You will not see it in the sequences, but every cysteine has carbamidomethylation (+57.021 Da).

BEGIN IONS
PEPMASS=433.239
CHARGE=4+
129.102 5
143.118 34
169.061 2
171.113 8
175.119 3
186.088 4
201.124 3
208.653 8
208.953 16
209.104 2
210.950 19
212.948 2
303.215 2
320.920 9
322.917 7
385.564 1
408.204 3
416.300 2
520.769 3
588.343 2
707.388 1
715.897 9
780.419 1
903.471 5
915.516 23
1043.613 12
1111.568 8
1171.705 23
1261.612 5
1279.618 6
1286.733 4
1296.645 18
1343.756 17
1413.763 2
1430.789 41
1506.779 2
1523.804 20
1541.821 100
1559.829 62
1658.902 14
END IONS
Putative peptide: AVESGDKKPLRTWSR 99%
Molecular formula: C75H124N24O23
Intensity explained: 70%
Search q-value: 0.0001
From protein: Small ribosomal subunit protein uS19 (rpsS, P0A7U5)
Position in protein: 22-36
Taxon: Escherichia coli
Fragment matches:
a2 143.118
b2 171.113
y1 175.119
y12-NH3 2+ 707.388
y12 2+ 715.897
y13 2+ 780.419
y7 915.516
y8 1043.613
y9 1171.705
y10 1286.733
y11 1343.756
y12-NH3 1413.763
y12 1430.789
y13-H2O 1541.821
y13 1559.829
y14 1658.902

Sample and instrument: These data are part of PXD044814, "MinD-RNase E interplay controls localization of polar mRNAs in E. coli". The sample derives from Escherichia coli. Experimental condition: strain: chi1488 (minicell-producing); material: minicells (cell poles); extract: anti-GFP pull-down of MS2-GFP-bound RNA, on-bead tryptic digest. Enzymatic digestion was performed using trypsin. The data come from Q Exactive Plus. The software merged each recognised isotope cluster into one peak at charge 1.